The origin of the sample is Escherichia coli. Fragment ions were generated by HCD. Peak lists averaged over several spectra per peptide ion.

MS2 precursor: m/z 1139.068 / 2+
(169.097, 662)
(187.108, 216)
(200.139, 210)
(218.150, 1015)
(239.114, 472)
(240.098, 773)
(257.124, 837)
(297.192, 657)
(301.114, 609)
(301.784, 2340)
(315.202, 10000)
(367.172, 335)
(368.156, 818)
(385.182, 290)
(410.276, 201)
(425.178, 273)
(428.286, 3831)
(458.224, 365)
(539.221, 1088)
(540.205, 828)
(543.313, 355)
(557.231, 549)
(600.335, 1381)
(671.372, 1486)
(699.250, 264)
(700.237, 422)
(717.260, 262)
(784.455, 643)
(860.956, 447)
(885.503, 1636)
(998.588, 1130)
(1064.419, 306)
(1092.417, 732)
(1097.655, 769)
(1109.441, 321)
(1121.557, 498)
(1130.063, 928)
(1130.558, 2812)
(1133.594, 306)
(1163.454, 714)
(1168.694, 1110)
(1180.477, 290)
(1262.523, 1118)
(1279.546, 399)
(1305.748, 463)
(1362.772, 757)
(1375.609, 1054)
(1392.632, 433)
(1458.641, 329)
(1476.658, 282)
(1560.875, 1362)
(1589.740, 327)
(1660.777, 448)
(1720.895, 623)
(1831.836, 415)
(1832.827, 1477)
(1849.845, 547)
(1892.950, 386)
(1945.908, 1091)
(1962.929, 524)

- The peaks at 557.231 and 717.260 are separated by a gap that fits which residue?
  The observed gap, 160.029, agrees with the residue mass of cysteine (C) with carbamidomethylation, 160.031.

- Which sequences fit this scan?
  {"QQQGDC[Carbamidomethyl]PTGHAVITLAGDLPAK": 0.99}

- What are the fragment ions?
  218.150 y2
315.202 y3
428.286 y4
543.313 y5
600.335 y6
671.372 y7
784.455 y8
885.503 y9
998.588 y10
1097.655 y11
1168.694 y12
1305.748 y13
1362.772 y14
1560.875 y16
1720.895 y17
860.956 y17(2+)
1892.950 y19
257.124 b2
385.182 b3
557.231 b5
717.260 b6
1109.441 b10
1180.477 b11
1279.546 b12
1392.632 b13
1849.845 b18
1962.929 b19
200.139 y2-18
297.192 y3-18
410.276 y4-18
239.114 b2-18
240.098 b2-17
367.172 b3-18
368.156 b3-17
425.178 b4-17
539.221 b5-18
540.205 b5-17
699.250 b6-18
700.237 b6-17
1092.417 b10-17
1163.454 b11-17
1262.523 b12-17
1375.609 b13-17
1476.658 b14-17
1589.740 b15-17
1660.777 b16-17
1831.836 b18-18
1832.827 b18-17
1945.908 b19-17
1130.063 prec-18(2+)
1130.558 prec-17(2+)
169.097 internal-PA
301.114 internal-QGD

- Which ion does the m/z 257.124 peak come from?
  At m/z 257.124 the ion is b2, which denotes the first 2 residues (QQ), charge 1+.

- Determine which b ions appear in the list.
  b2, b3, b5, b6, b10, b11, b12, b13, b18 and b19.

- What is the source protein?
  O-acetyl-ADP-ribose deacetylase (ymdB, P0A8D6), residues 55 to 76.

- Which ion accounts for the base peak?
  m/z 315.202 is labelled y3, which refers to the last 3 residues (PAK), charge 1+.